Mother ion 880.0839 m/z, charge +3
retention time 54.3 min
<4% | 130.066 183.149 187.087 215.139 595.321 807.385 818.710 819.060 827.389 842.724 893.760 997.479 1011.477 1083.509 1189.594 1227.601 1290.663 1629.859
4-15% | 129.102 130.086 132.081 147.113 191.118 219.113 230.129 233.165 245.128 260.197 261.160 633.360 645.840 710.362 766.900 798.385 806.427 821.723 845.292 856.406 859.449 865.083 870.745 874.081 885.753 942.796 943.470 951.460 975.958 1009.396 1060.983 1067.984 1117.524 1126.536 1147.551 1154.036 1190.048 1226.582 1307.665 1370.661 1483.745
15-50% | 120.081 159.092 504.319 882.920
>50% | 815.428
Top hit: [+42.0106]-C[+57.0215]EIFAWC[+57.0215]PLETSSRPEEPFLK
Estimated probability: 0.99
Calculated mass: 2637.2243 Da
Precursor mass error: +2.1 ppm
Bond coverage: 10 of 20
Protein's organism: Homo sapiens
Measured neutral mass: 2637.230 Da
Interpreted peaks:
120.081  F immonium
129.102  y1-H2O
130.086  y1-NH3
147.113  y1
159.092  W immonium
191.118  internal-FA-CO
219.113  internal-FA
233.165  internal-IF-CO
245.128  internal-PF
260.197  y2
261.160  internal-IF
504.319  y4
595.321  y10 2+
633.360  y5
645.840  y11 2+
710.362  y12 2+
766.900  y13 2+
806.427  y14-H2O 2+
815.428  y14 2+
859.449  y7
874.081  p-H2O 3+
1009.396  b7
1067.984  b17 2+
1190.048  b19 2+
1290.663  y11
1629.859  y14

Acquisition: Species sampled: Homo sapiens. Peptides were fragmented with HCD.